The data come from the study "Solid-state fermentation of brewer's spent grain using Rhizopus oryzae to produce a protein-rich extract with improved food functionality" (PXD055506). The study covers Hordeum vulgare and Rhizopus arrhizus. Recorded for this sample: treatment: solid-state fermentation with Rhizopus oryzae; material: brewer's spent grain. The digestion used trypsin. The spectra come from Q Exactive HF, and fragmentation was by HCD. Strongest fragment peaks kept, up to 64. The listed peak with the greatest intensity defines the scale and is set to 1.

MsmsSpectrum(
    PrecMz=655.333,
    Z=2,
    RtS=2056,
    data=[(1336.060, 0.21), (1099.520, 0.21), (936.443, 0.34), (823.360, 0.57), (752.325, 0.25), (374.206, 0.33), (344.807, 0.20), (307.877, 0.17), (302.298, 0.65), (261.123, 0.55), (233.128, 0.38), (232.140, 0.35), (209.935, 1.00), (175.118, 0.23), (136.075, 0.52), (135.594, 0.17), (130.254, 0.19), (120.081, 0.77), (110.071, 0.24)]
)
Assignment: IPYIASGGFGDGR [0.99]
Elemental formula: C59H88N16O18
Matched intensity: 61%
Residues whose order the peaks leave open: I1-P2, S6-D11
Interpreted peaks: 120.081: Imm-F | 136.075: Imm-Y | 175.118: y1 | 232.140: y2 | 233.128: internal PY-CO | 261.123: internal PY | 374.206: b3 | 752.325: y8 | 823.360: y9 | 936.443: y10 | 1099.520: y11